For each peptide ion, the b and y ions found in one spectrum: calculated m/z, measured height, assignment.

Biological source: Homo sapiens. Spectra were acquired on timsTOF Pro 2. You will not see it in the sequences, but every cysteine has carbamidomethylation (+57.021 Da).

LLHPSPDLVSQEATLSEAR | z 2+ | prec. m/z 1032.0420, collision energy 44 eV
364.234 999 b3+
461.287 454 b4+
462.231 381 y4+
548.319 400 b5+
676.362 200 y6+
873.483 527 b8+

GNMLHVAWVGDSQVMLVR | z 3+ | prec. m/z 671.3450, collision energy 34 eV
274.187 247 y2+
373.223 180 y6++
387.271 272 y3+
416.196 155 b4+
455.224 148 b8++
504.758 131 b9++
518.312 999 y4+
552.298 39 y10++
553.255 286 b5+
590.782 173 b11++
617.380 540 y5+
634.298 71 b12++
652.324 184 b6+
723.361 413 b7+
745.439 88 y6+
747.862 208 b14++
832.471 35 y7+
855.461 39 y15++
909.440 141 b8+
947.498 194 y8+
1004.519 184 y9+
1008.508 78 b9+
1395.647 39 b13+

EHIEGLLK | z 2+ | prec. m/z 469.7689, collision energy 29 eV
260.197 475 y2+
267.109 805 b2+
373.281 242 y3+
380.193 495 b3+
430.302 582 y4+
509.235 475 b4+
559.345 621 y5+
566.257 999 b5+
672.429 941 y6+
679.341 562 b6+
792.425 223 b7+
809.488 223 y7+

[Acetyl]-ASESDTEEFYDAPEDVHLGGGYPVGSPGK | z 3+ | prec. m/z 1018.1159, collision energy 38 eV
301.187 421 y3+
321.184 952 y7++
330.130 734 b3+
388.219 562 y4+
417.162 999 b4+
445.241 624 y5+
532.189 375 b5+
613.320 624 y13++
633.236 843 b6+
641.362 656 y7+
662.854 734 y14++
762.279 406 b7+
833.415 562 y17++
868.934 343 y18++
891.321 375 b8+
918.468 421 y10+
926.447 172 y19++
1007.979 827 y20++
1038.390 375 b9+
1081.513 687 y21++
1210.556 687 y23++
1362.109 578 y26++